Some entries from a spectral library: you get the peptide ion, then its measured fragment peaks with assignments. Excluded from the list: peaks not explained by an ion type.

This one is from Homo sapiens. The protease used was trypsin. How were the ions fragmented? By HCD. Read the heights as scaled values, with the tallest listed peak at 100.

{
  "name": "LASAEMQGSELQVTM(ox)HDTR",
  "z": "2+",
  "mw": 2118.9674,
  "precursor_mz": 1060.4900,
  "mz": [131.08,159.08,175.12,185.13,201.09,201.12,254.15,260.11,270.11,272.16,276.17,288.12,325.19,332.13,359.16,391.20,444.25,454.23,472.24,528.25,585.28,611.29,675.29,712.34,731.34,776.34,811.41,875.41,939.47,986.44,1003.47,1028.50,1052.55,1116.54,1117.53,1181.59,1245.60,1268.63,1325.65,1389.65,1453.71,1500.69],
  "intensity": [4,11,12,8,8,17,12,7,7,8,100,17,5,4,7,13,4,8,7,25,12,17,14,44,4,34,27,24,23,9,17,3,17,19,3,3,9,4,29,20,4,4],
  "annotation": ["int(AS-CO)","int(AS)","y1","b2","int(AE)","int(VT)","b3-H2O","int(MQ)","int(SAE-H2O)","b3","y2","int(SAE)","b4-H2O","int(AEM)","int(ASAE)","y3","a5","b5-H2O","b5","y4","b6-H2O","y5-CH4SO","y5","y6-CH4SO","b7","y6","y7-CH4SO","y7","y8-CH4SO","b10-H2O","y8","p-CH4SO(2+)","y9-CH4SO","y9","b11","y10-CH4SO","b12","y11-CH4SO","y12-CH4SO","y12","y13-CH4SO","y13-NH3"]
}
P(correct): 99%

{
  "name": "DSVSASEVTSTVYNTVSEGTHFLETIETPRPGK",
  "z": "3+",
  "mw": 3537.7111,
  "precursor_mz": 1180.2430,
  "mz": [203.07,284.12,302.14,371.15,375.15,389.17,442.19,460.21,529.23,547.24,554.34,655.39,658.27,676.28,757.34,775.34,784.44,858.38,876.40,897.51,949.99,998.57,1050.05,1107.06,1127.61,1188.61,1238.13,1240.70,1288.67,1323.67,1332.18,1373.68,1374.20,1382.69,1387.75,1423.72,1432.23,1496.75,1497.25,1540.26,1575.79,1576.29,1619.29,1619.80,1682.89,1683.90,1898.95,1899.95],
  "intensity": [23,68,22,34,12,23,41,13,16,17,32,37,31,24,23,20,22,15,13,12,21,31,14,27,21,58,32,19,37,11,51,11,18,100,21,11,47,18,37,42,12,27,10,29,11,13,13,19],
  "annotation": ["b2","b3-H2O","b3","b4-H2O","int(SASE)","b4","b5-H2O","b5","b6-H2O","b6","y5","y6","b7-H2O","b7","b8-H2O","b8","y7","b9-H2O","b9","y8","y17(2+)","y9","y19(2+)","y20(2+)","y10","y21(2+)","y22(2+)","y11","y23(2+)","y24-NH3(2+)","y24(2+)","y25-H2O(2+)","y25-NH3(2+)","y25(2+)","y12","y26-NH3(2+)","y26(2+)","y27(2+)","y27(2+)+i","y28(2+)","y29(2+)","y29(2+)+i","y30(2+)","b30(2+)","y15","y15+i","y17","y17+i"]
}
P(correct): 99%

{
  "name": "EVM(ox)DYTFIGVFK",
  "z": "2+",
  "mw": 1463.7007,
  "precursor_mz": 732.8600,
  "mz": [102.06,120.08,129.10,130.09,136.08,147.11,201.12,211.11,221.13,229.12,233.17,249.12,261.16,263.07,276.17,294.18,318.18,358.14,362.14,380.15,393.25,419.23,426.13,450.27,473.17,563.36,710.43,811.47,974.54,1089.57],
  "intensity": [16,100,95,39,75,60,89,17,10,21,19,17,14,54,18,100,10,82,23,13,14,15,11,74,43,30,29,43,13,14],
  "annotation": ["a1","immonium F","y1-H2O","y1-NH3","immonium Y","y1","a2","b2-H2O","int(TF-CO)","b2","int(FI-CO)","int(TF)","int(FI)","int(M(ox)D)","y2-H2O","y2","int(FIG)","b3-H2O","int(DYT-H2O)","int(DYT)","y3","int(TFIG)","int(M(ox)DY)","y4","b4-H2O","y5","y6","y7","y8","y9"]
}
P(correct): 99%

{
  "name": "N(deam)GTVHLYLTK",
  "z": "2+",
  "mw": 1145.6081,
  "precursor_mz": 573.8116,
  "mz": [110.07,129.10,130.09,147.11,215.14,230.15,246.11,248.16,256.09,258.14,274.10,345.18,355.16,361.24,373.17,387.73,437.26,482.24,487.79,500.76,507.30,510.23,516.30,524.31,527.30,564.81,623.32,637.39,774.45,786.38,873.52,899.46,982.50,1000.51],
  "intensity": [3,14,13,32,2,4,2,32,14,2,20,9,20,10,4,16,15,4,20,4,8,24,43,20,3,100,23,35,69,18,12,32,10,18],
  "annotation": ["immonium H","y1-H2O","y1-NH3","y1","int(LT)","y2-H2O","a3","y2","b3-H2O","int(GTV)","b3","a4","b4-H2O","y3","b4","y6(2+)","y7(2+)","a5","y8(2+)","b9(2+)","y9-H2O(2+)","b5","y9(2+)","y4","int(HLYL)","p-H2O(2+)","b6","y5","y6","b7","y7","b8","b9-H2O","b9"]
}
P(correct): 99%

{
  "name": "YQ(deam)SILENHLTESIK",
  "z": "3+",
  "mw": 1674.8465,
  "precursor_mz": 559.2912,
  "mz": [110.07,129.10,130.09,136.08,147.11,173.13,201.12,243.13,260.20,265.12,275.10,293.11,314.21,347.23,357.18,362.13,380.14,414.23,471.26,476.27,494.24,526.77,535.78,577.32,583.81,592.32,648.86,683.38,683.87,690.40,692.38,747.89,756.90,827.46,941.50,1052.54,1053.53,1070.55,1183.63],
  "intensity": [2,8,7,100,14,23,15,4,3,45,5,18,4,8,2,2,3,3,6,4,2,5,7,13,4,29,7,3,8,11,34,11,8,10,10,2,2,12,11],
  "annotation": ["immonium H","y1-H2O","y1-NH3","immonium Y","y1","int(SI-CO)","int(SI)","int(LE)","y2","a2","b2-H2O","b2","int(SIL)","y3","int(LEN)","b3-H2O","b3","y7(2+)","y8(2+)","y4","int(LENH)","y9-H2O(2+)","y9(2+)","y5","y10-NH3(2+)","y10(2+)","y11(2+)","y12-H2O(2+)","y12-NH3(2+)","y6","y12(2+)","y13-H2O(2+)","y13(2+)","y7","y8","y9-H2O","y9-NH3","y9","y10"]
}
P(correct): 99%